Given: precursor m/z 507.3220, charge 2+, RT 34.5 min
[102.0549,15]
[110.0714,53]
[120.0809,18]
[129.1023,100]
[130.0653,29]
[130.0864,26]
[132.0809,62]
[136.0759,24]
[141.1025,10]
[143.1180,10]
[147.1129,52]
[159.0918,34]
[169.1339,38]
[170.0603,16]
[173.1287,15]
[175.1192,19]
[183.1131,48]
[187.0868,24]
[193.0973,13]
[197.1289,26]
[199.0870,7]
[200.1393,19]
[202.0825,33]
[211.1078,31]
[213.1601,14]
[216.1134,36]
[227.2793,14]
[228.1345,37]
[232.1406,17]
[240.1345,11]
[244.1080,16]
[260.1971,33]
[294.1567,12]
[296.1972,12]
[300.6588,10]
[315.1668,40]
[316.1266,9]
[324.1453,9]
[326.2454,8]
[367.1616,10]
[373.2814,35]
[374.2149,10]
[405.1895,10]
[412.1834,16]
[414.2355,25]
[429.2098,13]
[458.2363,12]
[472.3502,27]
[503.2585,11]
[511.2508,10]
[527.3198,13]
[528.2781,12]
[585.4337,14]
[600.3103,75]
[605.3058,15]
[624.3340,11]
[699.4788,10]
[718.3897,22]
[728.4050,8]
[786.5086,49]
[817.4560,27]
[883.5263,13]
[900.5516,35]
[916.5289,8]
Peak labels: y1+ 147.1129, y2+ 260.1971, y3+ 373.2814, y4+ 472.3502, y5+ 585.4337, y6+ 699.4788, y7+ 786.5086, y8+ 900.5516, b2+ 228.1345, b3+ 315.1668, b4+ 429.2098, y1-H2O+ 129.1023, y1-NH3+ 130.0864, y8-NH3+ 883.5263, b2-NH3+ 211.1078, b4-NH3+ 412.1834, b6-NH3+ 624.3340, a2+ 200.1393, internal NSN 316.1266, internal IVL 326.2454, internal SNIV 414.2355
Interpretation: LNSNIVLLK
Reliability: 99%
Other candidates: none close
PTMs: none
Formula: C46H84N12O13
Calculated mass: 1012.6281 Da
Share of listed intensity explained: 40%
Bonds covered: 8 of 8

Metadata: Protease: trypsin. The fragmentation method was HCD.